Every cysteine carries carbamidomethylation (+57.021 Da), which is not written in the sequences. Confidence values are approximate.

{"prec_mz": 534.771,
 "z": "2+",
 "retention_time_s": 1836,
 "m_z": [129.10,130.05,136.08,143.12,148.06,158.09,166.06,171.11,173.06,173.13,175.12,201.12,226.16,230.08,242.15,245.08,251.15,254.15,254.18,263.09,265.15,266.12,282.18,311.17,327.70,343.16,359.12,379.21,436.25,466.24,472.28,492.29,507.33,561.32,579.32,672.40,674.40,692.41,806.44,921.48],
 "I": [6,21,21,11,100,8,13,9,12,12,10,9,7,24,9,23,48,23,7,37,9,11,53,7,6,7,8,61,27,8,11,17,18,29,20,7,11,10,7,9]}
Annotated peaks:
148.06  y1 +E
263.09  y2 +D
251.15  b2 +IH
379.21  b3 +Q
492.29  b4 +I
579.32  b5 +S
692.41  b6 +L
806.44  b8 +GG
921.48  b9 +D
130.05  y1-H2O
245.08  y2-H2O
359.12  y4-H2O
561.32  b5-H2O
674.40  b6-H2O
143.12  internal LG-CO
171.11  internal LG
173.06  internal GD
173.13  internal IS-CO
201.12  internal IS
230.08  internal GGD
242.15  internal QI
266.12  internal HQ
343.16  internal LGGD
466.24  internal HQIS
Hits:
1. IHQISLGGDE	near certain
Modifications: none | Calculated monoisotopic mass: 1067.5247 Da | Share of listed intensity explained: 69% | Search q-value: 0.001 | Protein: Propionyl CoA carboxylase beta subunit (lpg1827, Q5ZUH1) | Protein positions: 33-42 | Species: Legionella pneumophila | Measured neutral mass: 1067.527 Da | Order taken from the database: I1-H2

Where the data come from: Species listed for the study: Legionella pneumophila subsp. pneumophila and Legionella pneumophila subsp. pneumophila str. Philadelphia 1. Proteolysis: trypsin. Tandem mass spectra were obtained on Orbitrap Exploris 240.